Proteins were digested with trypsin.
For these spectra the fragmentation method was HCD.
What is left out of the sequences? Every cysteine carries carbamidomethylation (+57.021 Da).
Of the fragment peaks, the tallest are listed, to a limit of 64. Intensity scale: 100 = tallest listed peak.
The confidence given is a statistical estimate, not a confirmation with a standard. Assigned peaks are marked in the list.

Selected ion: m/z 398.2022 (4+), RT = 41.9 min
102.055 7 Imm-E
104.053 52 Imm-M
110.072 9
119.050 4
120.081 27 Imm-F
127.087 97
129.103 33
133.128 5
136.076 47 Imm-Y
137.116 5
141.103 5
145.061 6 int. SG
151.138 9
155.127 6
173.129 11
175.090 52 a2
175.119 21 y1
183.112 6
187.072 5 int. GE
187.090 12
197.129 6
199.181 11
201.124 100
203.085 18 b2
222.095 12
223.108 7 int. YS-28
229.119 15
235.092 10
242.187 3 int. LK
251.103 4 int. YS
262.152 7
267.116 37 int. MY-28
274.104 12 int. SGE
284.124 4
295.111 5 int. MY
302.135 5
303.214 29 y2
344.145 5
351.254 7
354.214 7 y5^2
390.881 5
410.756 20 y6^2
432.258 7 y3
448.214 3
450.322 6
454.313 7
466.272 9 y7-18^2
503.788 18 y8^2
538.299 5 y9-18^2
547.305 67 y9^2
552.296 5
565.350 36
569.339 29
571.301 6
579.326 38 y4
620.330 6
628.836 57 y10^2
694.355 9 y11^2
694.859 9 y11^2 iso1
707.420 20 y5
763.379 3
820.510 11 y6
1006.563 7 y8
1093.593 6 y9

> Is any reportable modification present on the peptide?
No, none.

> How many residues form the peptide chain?
13 amino acid residues.

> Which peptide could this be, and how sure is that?
AMMYSGELKFEKR
Chance of being right: 0.99

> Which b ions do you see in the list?
b2.

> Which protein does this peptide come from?
Inosine-5'-monophosphate dehydrogenase 2 (IMPDH2, P12268), residues 481 to 493.